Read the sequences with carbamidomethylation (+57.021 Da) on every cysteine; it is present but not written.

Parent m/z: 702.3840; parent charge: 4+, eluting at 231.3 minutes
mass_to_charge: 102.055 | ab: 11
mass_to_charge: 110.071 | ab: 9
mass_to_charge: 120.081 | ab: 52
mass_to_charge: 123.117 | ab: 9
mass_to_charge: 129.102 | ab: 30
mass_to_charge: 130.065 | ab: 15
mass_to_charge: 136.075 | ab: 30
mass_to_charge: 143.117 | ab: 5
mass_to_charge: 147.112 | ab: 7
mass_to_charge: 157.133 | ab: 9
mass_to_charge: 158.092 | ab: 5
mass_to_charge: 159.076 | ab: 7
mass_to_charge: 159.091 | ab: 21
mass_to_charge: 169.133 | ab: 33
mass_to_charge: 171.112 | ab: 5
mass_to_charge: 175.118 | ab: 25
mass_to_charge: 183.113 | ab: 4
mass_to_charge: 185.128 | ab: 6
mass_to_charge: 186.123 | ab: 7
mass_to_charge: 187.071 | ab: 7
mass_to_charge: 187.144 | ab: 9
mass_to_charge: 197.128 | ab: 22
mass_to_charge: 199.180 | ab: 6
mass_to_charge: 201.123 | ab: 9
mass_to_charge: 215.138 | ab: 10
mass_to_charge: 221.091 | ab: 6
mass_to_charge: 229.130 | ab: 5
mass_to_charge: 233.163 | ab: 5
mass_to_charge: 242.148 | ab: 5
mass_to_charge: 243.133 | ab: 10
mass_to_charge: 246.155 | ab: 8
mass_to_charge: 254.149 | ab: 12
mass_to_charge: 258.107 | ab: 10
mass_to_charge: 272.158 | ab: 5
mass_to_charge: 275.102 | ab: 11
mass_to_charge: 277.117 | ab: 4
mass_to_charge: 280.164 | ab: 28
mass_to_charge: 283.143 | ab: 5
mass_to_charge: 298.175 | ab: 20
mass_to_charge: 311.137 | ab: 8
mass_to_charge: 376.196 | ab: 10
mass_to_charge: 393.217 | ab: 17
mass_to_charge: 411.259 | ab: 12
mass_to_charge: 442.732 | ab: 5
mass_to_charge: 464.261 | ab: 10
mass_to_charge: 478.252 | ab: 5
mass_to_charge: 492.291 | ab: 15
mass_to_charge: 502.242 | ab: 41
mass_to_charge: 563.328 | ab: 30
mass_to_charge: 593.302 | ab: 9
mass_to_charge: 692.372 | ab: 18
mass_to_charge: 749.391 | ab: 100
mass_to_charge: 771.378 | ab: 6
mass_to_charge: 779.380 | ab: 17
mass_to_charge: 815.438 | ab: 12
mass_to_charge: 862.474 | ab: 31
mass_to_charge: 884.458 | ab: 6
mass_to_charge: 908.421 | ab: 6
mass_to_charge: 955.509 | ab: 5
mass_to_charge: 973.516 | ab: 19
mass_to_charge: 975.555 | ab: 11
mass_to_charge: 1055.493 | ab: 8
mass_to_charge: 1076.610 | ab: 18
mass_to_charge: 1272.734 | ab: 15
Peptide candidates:
#1 GTGKWTAISALEYGVPVTLIGEAVFAR	0.99
PTMs: none; Chemical formula: C130H204N32O37; Error: +0.1 ppm; Bond coverage: 13 of 26; Protein match: 6-phosphogluconate dehydrogenase, decarboxylating (PGD, P52209); Organism: Homo sapiens; Observed mass: 2805.507 Da
Labelled peaks:
175.118	y1+
246.155	y2+
492.291	y4+
563.328	y5+
692.372	y6+
749.391	y7+
862.474	y8+
975.555	y9+
1076.610	y10+
1272.734	y12+
159.076	b2+
815.438	b8+
973.516	b10+
158.092	y1-NH3+
229.130	y2-NH3+
376.196	y3-NH3+
884.458	b9-H2O+
442.732	b9-H2O++
478.252	b10-H2O++
143.117	internal IG-CO
157.133	internal AI-CO
169.133	internal VP-CO
171.112	internal IG
183.113	internal IS-H2O
185.128	internal AI
186.123	internal GK
187.071	internal GE
187.144	internal TL-CO
197.128	internal VP
201.123	internal IS
215.138	internal TL
221.091	internal YG
243.133	internal LE
254.149	internal GVP
258.107	internal GEA
272.158	internal AIS
280.164	internal PVT-H2O
298.175	internal PVT
411.259	internal PVTL
102.055	immonium E
120.081	immonium F
136.075	immonium Y
159.091	immonium W

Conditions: Organism of origin: Homo sapiens. Recorded for this sample: material: primary fibroblasts; treatment: untreated control; extract: cytoplasmic fraction; method: LC-MS/MS data-dependent, Q Exactive, label-free. Enzyme: trypsin. Ions fragmented via HCD.